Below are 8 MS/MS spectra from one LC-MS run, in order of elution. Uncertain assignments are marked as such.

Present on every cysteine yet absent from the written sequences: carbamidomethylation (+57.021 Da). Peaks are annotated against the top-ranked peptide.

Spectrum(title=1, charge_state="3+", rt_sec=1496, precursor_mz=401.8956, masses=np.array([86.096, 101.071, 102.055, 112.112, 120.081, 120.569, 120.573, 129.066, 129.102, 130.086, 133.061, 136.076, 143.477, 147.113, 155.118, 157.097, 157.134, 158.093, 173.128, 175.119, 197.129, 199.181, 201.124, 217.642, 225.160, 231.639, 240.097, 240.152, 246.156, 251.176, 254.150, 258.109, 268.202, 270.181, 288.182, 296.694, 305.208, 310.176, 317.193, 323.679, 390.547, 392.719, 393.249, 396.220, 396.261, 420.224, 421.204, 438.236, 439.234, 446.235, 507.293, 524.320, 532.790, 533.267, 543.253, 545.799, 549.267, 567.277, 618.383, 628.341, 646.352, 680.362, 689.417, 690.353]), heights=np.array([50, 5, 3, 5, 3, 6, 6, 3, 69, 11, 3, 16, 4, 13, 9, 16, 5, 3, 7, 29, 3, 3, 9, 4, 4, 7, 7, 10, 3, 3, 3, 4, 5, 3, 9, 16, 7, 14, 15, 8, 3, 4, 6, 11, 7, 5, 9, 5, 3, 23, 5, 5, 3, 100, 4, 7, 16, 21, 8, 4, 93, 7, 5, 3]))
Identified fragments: 147.113 y1 +K, 310.176 y2 +Y, 438.236 y3 +Q, 567.277 y4 +E, 680.362 y5 +I, 532.790 y8^2 +KQQ, 268.202 b2 +[Delta:H(2)C(2)]-IK, 396.261 b3 +Q, 524.320 b4 +Q, 129.102 y1-H2O, 130.086 y1-NH3, 420.224 y3-H2O, 421.204 y3-NH3, 549.267 y4-H2O, 251.176 b2-NH3, 507.293 b4-NH3, 254.150 b4-NH3^2, 112.112 a1, 396.220 parent-NH3^3, 86.096 imm(L/I), 101.071 imm(Q), 102.055 imm(E), 136.076 imm(Y)
Match: [Delta:H(2)C(2)]-IKQQIEQYK
Certainty: fairly high
Precursor error: -0.8 ppm
Protein: Chromosome condensation protein dpy-27 (dpy-27, P48996)

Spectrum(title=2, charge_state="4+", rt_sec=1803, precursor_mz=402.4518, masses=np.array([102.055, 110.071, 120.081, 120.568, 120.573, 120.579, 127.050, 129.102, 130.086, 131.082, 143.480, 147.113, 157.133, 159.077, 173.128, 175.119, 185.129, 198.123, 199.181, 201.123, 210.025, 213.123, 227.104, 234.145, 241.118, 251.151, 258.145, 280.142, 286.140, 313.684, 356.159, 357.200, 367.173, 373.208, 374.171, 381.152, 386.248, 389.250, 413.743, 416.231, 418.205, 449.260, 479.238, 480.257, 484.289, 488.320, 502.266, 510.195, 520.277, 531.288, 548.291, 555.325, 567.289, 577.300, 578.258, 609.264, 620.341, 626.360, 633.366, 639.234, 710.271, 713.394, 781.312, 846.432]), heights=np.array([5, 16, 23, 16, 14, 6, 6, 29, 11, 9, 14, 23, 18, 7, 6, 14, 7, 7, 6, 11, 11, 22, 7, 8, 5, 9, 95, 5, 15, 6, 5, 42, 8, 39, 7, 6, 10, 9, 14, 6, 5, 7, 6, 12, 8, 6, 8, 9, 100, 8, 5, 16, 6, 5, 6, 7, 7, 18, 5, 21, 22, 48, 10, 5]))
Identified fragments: 147.113 y1 +K, 234.145 y2 +S, 484.289 y4 +HL, 555.325 y5 +A, 626.360 y6 +A, 313.684 y6^2, 713.394 y7 +S, 357.200 y7^2, 413.743 y8^2 +L, 449.260 y9^2 +A, 381.152 b3 +DQH, 510.195 b4 +E, 639.234 b5 +E, 710.271 b6 +A, 781.312 b7 +A, 129.102 y1-H2O, 130.086 y1-NH3, 280.142 int AAH, 367.173 int SAAH, 102.055 imm(E), 110.071 imm(H)
Match: DQHEEAALSAAHLSK
Certainty: high
Precursor error: +2.1 ppm
Protein: Mitotic chromosome and X-chromosome-associated protein mix-1 (mix-1, Q09591)

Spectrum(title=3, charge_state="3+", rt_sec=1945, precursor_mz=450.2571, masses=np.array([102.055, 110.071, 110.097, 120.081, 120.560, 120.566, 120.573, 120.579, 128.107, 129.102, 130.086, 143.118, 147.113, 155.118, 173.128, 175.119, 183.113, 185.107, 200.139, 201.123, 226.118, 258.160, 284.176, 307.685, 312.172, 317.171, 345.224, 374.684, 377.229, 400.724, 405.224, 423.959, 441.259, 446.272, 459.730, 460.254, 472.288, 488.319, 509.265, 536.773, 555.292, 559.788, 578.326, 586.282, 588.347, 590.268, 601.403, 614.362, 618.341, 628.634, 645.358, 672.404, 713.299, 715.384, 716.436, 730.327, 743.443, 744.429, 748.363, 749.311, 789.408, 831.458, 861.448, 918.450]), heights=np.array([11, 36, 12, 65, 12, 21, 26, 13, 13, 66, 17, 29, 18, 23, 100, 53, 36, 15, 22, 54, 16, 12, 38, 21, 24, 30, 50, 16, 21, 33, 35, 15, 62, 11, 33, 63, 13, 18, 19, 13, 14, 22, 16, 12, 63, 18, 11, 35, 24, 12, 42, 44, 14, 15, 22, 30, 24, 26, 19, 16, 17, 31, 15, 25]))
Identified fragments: 147.113 y1 +K, 488.319 y4 +VNK, 601.403 y5 +I, 716.436 y6 +D, 831.458 y7 +D, 405.224 b4, 317.171 b6^2 +ID, 748.363 b7 +D, 374.684 b7^2, 861.448 b8 +I, 129.102 y1-H2O, 130.086 y1-NH3, 377.229 a4, 110.071 imm(H)
Match: [Delta:H(2)C(2)]-IGAHIDDIVNKK
Certainty: very low

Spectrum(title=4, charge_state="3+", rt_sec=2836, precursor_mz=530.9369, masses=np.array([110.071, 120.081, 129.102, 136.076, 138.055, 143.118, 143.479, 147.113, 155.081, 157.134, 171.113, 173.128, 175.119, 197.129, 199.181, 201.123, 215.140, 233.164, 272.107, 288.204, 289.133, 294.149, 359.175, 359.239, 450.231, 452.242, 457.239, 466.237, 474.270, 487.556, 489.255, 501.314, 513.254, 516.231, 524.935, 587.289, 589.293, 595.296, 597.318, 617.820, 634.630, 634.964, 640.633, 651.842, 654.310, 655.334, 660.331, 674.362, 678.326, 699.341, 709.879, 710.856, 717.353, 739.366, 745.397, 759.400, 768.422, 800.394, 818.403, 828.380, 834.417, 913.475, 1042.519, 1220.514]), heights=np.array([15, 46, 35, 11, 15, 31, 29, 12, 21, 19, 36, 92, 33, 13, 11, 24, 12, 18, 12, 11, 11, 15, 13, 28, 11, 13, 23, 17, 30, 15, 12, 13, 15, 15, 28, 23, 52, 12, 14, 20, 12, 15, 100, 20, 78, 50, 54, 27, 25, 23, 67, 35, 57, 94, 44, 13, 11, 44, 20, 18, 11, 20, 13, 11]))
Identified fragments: 175.119 y1 +R, 288.204 y2 +I, 359.239 y3 +A, 474.270 y4 +D, 589.293 y5 +D, 660.331 y6 +A, 717.353 y7 +G, 359.175 y7^2, 800.394 y8 +T[Dehydrated], 913.475 y9 +I, 457.239 y9^2, 1042.519 y10 +E, 595.296 y11^2 +F, 651.842 y12^2 +L, 289.133 b2 +CK, 678.326 b5 +LFE, 466.237 b8^2 +IT[Dehydrated]G, 699.341 y7-H2O, 513.254 y10-NH3^2, 272.107 b2-NH3, 524.935 parent-H2O^3, 120.081 imm(F)
Match: CKLFEIT[Dehydrated]GADDAIR
Certainty: fairly high
Precursor error: +1.1 ppm
Protein: Condensin complex subunit 1 (dpy-28, Q9U2M1)

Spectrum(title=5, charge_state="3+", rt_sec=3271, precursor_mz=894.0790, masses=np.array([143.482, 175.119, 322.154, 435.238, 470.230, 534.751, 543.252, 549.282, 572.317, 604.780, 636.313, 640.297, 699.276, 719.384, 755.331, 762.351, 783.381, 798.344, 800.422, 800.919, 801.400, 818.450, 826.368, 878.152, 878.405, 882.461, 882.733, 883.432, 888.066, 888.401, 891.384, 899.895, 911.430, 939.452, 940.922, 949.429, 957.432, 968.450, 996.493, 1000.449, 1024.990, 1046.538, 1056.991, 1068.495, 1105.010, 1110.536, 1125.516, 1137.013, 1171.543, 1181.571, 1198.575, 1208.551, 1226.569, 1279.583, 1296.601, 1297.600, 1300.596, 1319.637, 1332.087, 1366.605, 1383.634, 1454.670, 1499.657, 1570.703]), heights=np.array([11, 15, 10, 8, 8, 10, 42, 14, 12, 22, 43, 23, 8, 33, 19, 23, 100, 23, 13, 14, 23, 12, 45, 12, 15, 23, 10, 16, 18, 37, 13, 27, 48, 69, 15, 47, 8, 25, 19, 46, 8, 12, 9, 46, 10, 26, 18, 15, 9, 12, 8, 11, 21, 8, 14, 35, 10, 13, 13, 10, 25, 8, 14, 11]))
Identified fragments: 175.119 y1 +R, 322.154 y2 +M[Oxidation], 435.238 y3 +L, 549.282 y4 +N, 636.313 y5 +S, 783.381 y6 +F, 996.493 y8 +NV, 1110.536 y9 +N, 1181.571 y10 +A, 1296.601 y11 +D, 1383.634 y12 +S, 1454.670 y13 +A, 543.252 b4, 755.331 b6 +PD, 826.368 b7 +A, 939.452 b8 +I, 470.230 b8^2, 1068.495 b9 +E, 534.751 b9^2, 1125.516 b10 +G, 1226.569 b11 +T, 1297.600 b12 +A, 1499.657 b14 +SD, 1570.703 b15 +A, 899.895 b17^2 +NN, 949.429 b18^2 +V, 572.317 y5-CH4SO, 719.384 y6-CH4SO, 818.450 y7-CH4SO, 1046.538 y9-CH4SO, 1319.637 y12-CH4SO, 1208.551 b11-H2O, 604.780 b11-H2O^2, 1279.583 b12-H2O, 891.384 b17-NH3^2, 940.922 b18-NH3^2, 1198.575 a11, 888.401 parent-NH3^3
Match: [Acetyl]-RTQDPDAIEGTASDANNVFSNLM[Oxidation]R
Certainty: low

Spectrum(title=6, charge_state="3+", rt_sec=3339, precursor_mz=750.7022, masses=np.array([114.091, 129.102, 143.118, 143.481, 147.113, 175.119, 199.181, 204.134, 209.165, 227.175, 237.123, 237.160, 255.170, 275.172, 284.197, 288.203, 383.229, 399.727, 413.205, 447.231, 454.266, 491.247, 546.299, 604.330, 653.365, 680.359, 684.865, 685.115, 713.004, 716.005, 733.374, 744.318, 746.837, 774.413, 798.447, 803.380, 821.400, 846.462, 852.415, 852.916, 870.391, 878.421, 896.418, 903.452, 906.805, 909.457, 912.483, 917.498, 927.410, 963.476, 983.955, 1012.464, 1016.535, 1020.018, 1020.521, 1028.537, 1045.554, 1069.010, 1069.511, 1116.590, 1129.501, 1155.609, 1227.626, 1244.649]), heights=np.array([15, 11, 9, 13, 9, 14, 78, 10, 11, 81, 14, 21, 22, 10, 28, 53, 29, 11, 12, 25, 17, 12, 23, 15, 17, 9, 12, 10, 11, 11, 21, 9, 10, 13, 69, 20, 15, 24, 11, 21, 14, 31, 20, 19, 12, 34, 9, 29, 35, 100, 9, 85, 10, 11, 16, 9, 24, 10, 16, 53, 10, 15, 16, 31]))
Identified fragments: 175.119 y1 +R, 288.203 y2 +L, 896.418 y7, 870.391 y14^2, 927.410 y15^2 +N, 983.955 y16^2 +L, 1012.464 y17^2 +G, 1069.010 y18^2 +L, 713.004 y18^3, 227.175 b2 +IL, 284.197 b3 +G, 798.447 y7-H3PO4, 878.421 y7-H2O, 399.727 y7-H3PO4^2, 1155.609 y10-H3PO4, 821.400 y14-H3PO4^2, 963.476 y17-H3PO4^2, 1020.018 y18-H3PO4^2, 209.165 b2-H2O, 199.181 a2, 1020.521 y18-H3PO4^2 13C, 1069.511 y18^2 13C
Match: ILGLNEDEIEEVPS[Phospho]KTDLR
Certainty: low
Also possible: ILGLNEDEIEEVPSKT[Phospho]DLR [very low]
Same sequence; the site is what is uncertain.
Protein: Condensin complex subunit capg-1 (capg-1, G5EFJ4)

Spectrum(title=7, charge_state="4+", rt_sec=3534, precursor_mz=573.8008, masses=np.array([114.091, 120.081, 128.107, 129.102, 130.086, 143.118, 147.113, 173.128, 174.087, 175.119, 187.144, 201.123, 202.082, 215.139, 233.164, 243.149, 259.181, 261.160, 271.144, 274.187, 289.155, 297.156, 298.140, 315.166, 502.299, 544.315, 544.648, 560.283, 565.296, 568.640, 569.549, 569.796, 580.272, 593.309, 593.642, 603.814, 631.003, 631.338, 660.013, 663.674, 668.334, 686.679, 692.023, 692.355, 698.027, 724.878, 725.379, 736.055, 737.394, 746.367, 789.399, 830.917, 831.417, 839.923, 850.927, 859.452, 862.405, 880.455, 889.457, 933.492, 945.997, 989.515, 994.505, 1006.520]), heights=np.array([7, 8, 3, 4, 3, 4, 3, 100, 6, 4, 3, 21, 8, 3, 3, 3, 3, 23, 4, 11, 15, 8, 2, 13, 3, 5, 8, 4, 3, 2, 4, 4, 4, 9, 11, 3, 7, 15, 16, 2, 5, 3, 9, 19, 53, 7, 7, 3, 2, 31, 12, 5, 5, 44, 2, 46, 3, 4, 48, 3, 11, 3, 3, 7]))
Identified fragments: 147.113 y1 +K, 580.272 y4 +W[Dioxidation]QS, 603.814 y9^2, 668.334 y10^2 +E, 724.878 y11^2 +L, 789.399 y12^2 +E, 839.923 y13^2 +T, 560.283 y13^3, 889.457 y14^2 +V, 593.309 y14^3, 945.997 y15^2 +I, 631.003 y15^3, 989.515 y16^2 +S, 660.013 y16^3, 698.027 y17^3 +N, 201.123 b2 +SL, 315.166 b3 +N, 129.102 y1-H2O, 130.086 y1-NH3, 830.917 y13-H2O^2, 831.417 y13-NH3^2, 880.455 y14-H2O^2, 297.156 b3-H2O, 298.140 b3-NH3, 173.128 a2, 569.549 parent-NH3^4, 174.087 int NS-CO, 202.082 int NS, 569.796 parent-NH3^4 13C, 593.642 y14^3 13C, 631.338 y15^3 13C, 725.379 y11^2 13C
Match: SLNSIVTELENKRIDW[Dioxidation]QSK
Certainty: fairly high
Precursor error: -0.7 ppm
Protein: Chromosome condensation protein dpy-27 (dpy-27, P48996)

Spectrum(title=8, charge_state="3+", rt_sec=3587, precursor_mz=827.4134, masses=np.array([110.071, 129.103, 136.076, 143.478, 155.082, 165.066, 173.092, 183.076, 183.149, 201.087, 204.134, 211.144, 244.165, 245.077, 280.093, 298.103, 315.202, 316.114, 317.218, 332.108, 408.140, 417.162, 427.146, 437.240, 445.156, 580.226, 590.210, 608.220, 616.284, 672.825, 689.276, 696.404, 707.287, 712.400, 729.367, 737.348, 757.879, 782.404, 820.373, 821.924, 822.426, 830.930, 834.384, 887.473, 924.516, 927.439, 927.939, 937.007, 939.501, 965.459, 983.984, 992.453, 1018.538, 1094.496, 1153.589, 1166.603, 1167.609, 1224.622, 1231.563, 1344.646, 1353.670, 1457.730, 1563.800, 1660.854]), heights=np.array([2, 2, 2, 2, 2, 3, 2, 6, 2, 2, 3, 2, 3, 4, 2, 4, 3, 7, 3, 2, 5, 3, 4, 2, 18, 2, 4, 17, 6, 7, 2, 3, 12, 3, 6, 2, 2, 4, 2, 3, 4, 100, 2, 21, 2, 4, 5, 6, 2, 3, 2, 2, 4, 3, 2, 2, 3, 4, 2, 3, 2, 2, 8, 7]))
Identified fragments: 204.134 y2 +GK, 317.218 y3 +I, 696.404 y6 +EHL, 924.516 y8 +LD, 1153.589 y10 +ND, 1224.622 y11 +A, 1353.670 y12 +E, 1563.800 y14 +PL, 782.404 y14^2, 1660.854 y15 +P, 830.930 y15^2, 887.473 y16^2 +L, 937.007 y17^2 +V, 1018.538 y18^2 +Y, 201.087 b2 +[Acetyl]-AS, 316.114 b3 +D, 445.156 b4 +E, 608.220 b5 +Y, 707.287 b6 +V, 820.373 b7 +L, 129.103 y1-H2O, 821.924 y15-H2O^2, 183.076 b2-H2O, 298.103 b3-H2O, 427.146 b4-H2O, 590.210 b5-H2O, 689.276 b6-H2O, 173.092 a2, 417.162 a4, 580.226 a5, 183.149 int LP-CO, 211.144 int LP, 245.077 int DE, 332.108 int SDE, 408.140 int DEY, 437.240 int PPLE, 110.071 imm(H), 136.076 imm(Y), 822.426 y15-H2O^2 13C
Match: [Acetyl]-ASDEYVLPPLEANDLDEHLIGK
Certainty: fairly high
Precursor error: +2.6 ppm
Protein: Condensin complex subunit dpy-26 (dpy-26, G5EGE9)

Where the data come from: The biological material was derived from Caenorhabditis elegans. Recombinant proteins cross-linked with 0.5 mM BS3, cross-linked bands excised from SDS-PAGE, in-gel trypsin digest; Vanquish Neo with 50 cm µPAC Neo column, 60 min gradient; Orbitrap Ascend DDA, stepped HCD. Sample details: treatment: BS3 cross-linking; dose: 0.5 mM BS3; extract: in-gel trypsin digest of cross-linked bands. The protease used was trypsin. What were the spectra measured on? Orbitrap Ascend.